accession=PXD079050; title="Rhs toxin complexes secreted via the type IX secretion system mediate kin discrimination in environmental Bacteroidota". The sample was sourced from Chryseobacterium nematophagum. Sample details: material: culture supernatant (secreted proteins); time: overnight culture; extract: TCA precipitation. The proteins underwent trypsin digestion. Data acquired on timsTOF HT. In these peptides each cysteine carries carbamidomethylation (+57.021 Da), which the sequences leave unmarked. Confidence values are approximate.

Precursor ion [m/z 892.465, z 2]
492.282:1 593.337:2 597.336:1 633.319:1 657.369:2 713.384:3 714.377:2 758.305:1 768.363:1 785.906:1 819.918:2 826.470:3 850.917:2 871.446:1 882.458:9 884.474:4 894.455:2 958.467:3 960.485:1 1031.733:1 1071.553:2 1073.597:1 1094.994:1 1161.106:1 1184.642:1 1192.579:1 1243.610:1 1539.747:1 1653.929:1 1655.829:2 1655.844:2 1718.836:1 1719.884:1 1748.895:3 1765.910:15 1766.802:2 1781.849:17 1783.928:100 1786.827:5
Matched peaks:
y5	593.34
b6	713.38
y12 2+	714.38
b7	826.47
y7	871.45
y8	958.47
y9	1071.55
y10	1184.64
precursor	1783.93
Sequence: ENLDKLISYDKGNFK - 0.90
Mods: none
Molecular formula: C80H126N20O26
Theoretical neutral mass: 1782.9152 Da
Matched intensity: 57%
Bond coverage: 6 of 14
Observed mass: 1782.915 Da
Residues the ladder does not order: E1-L3, D4-K5, Y9-D10, K11-K15